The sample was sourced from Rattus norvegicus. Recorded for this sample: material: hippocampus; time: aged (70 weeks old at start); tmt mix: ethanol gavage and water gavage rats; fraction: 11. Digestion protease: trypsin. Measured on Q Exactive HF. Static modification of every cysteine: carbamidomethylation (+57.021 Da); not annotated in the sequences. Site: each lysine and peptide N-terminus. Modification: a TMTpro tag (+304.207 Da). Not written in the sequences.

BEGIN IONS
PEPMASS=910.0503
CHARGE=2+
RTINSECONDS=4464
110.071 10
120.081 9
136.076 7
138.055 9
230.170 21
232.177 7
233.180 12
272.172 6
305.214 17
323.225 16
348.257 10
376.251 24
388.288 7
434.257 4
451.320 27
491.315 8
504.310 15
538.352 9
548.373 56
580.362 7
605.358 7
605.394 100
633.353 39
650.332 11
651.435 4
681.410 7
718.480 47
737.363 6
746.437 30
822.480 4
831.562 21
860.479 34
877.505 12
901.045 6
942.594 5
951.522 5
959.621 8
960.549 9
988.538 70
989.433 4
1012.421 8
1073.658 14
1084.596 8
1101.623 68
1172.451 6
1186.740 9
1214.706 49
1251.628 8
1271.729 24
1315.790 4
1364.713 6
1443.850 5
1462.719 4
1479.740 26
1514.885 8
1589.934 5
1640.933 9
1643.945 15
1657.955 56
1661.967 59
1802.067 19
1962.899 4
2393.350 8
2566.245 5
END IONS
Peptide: AQELNQLLGPK
Estimated probability: 99%
PTMs: only the fixed ones | Elemental formula: C69[13C]14H141N17[15N]4O23 | Calculated monoisotopic mass: 1818.0860 Da | Error: +0.0 ppm | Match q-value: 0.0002 | From protein: N-acyl-aromatic-L-amino acid amidohydrolase (carboxylate-forming) (Acy3, Q5M876) | Location: 93-103 | Organism: Rattus norvegicus
Peak annotations: 305.214 whole tag, 348.257 a1+, 376.251 b1+, 451.320 y1+, 504.310 b2+, 548.373 y2+, 605.358 a3+, 605.394 y3+, 633.353 b3+, 718.480 y4+, 746.437 b4+, 831.562 y5+, 860.479 b5+, 901.045 precursor-H2O++, 942.594 y6-NH3+, 959.621 y6+, 960.549 a6+, 988.538 b6+, 1073.658 y7+, 1084.596 b7-NH3+, 1101.623 b7+, 1186.740 y8+, 1214.706 b8+, 1271.729 b9+, 1315.790 y9+, 1443.850 y10+